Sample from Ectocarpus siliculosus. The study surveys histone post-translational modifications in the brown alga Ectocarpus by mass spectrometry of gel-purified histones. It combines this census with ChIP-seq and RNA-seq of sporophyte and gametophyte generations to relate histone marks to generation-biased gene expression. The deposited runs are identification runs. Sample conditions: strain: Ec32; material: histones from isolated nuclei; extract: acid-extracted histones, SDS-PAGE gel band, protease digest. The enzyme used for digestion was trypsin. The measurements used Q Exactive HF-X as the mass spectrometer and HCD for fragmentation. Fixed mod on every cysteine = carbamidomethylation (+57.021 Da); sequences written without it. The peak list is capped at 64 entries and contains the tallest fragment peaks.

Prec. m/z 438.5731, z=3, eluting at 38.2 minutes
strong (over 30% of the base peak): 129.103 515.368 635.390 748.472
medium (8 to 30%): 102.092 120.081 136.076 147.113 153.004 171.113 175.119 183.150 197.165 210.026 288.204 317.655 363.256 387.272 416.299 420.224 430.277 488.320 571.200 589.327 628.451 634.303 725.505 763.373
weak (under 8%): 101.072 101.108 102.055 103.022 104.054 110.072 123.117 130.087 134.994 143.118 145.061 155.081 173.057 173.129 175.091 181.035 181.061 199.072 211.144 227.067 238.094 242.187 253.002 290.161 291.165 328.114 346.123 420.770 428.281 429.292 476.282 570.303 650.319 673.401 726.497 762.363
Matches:
  QDTEDPLVLRK: 99%
Formula: C56H96N16O20
Theoretical neutral mass: 1312.6987 Da
Mass error: -0.9 ppm
Protein match: mannitol 2-dehydrogenase (Esi_0135_0010, D7FJL9)
Protein positions: 23-33
Protein's organism: Ectocarpus siliculosus
Precursor neutral mass: 1312.697 Da
Residues whose order the peaks leave open: Q1-E4, L9-R10
What each peak is: y1-18 = 129.103, y4 = 515.368, y6^2+ = 363.256, y3 = 416.299, b5-18 = 571.200, y6 = 725.505, y5 = 628.451, y1 = 147.113, y1-17 = 130.087, imm(K) = 101.108, b2-17 = 227.067, a1 = 101.072, imm(E) = 102.055, y7^2+ = 420.770, b3-17 = 328.114, y8-18^2+ = 476.282, int. DTE = 346.123